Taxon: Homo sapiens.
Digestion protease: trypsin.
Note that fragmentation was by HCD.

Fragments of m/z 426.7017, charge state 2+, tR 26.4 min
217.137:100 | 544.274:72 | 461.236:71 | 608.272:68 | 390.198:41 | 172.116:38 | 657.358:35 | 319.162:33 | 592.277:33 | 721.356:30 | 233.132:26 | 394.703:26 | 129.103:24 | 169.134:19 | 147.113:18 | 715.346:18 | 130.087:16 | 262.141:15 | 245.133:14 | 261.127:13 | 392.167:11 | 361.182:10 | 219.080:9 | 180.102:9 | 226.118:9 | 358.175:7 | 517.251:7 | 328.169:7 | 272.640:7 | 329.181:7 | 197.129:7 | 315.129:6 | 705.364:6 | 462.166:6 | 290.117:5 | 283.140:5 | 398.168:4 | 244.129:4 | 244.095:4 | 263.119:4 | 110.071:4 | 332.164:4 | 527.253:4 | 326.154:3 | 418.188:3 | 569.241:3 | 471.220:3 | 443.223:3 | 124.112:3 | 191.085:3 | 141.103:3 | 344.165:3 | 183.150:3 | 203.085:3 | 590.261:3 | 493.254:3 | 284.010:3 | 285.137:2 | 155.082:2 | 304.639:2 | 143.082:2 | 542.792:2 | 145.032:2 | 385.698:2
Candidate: MLM[+15.9949]AAGDK (almost certain, 99%)
PTMs: oxidation on M3 | Chemical formula: C34H61N9O12S2 | Calculated mass: 851.3881 Da | Precursor mass error: +0.9 ppm | Explained intensity: 76% | Bonds covered: 7 of 7 | Source protein: Parvalbumin alpha (PVALB, P20472) | Residues the ladder does not order: none
Interpreted peaks: 147.113 is y1, 262.141 is y2, 319.162 is y3, 390.198 is y4, 461.236 is y5, 608.272 is y6, 304.639 is y6 2+, 721.356 is y7, 361.182 is y7 2+, 245.133 is b2, 392.167 is b3, 129.103 is y1-H2O, 130.087 is y1-NH3, 244.129 is y2-H2O, 443.223 is y5-H2O, 544.274 is y6-CH4SO, 590.261 is y6-H2O, 272.640 is y6-CH4SO 2+, 657.358 is y7-CH4SO, 329.181 is y7-CH4SO 2+, 328.169 is b3-CH4SO, 217.137 is a2, 394.703 is parent-CH4SO 2+, 418.188 is parent-NH3 2+, 143.082 is AA internal, 191.085 is M[+15.9949]A-CO internal, 219.080 is M[+15.9949]A internal, 233.132 is LM[+15.9949]-CO internal, 244.095 is AGD internal, 261.127 is LM[+15.9949] internal, 290.117 is M[+15.9949]AA internal, 315.129 is AAGD internal, 332.164 is LM[+15.9949]A internal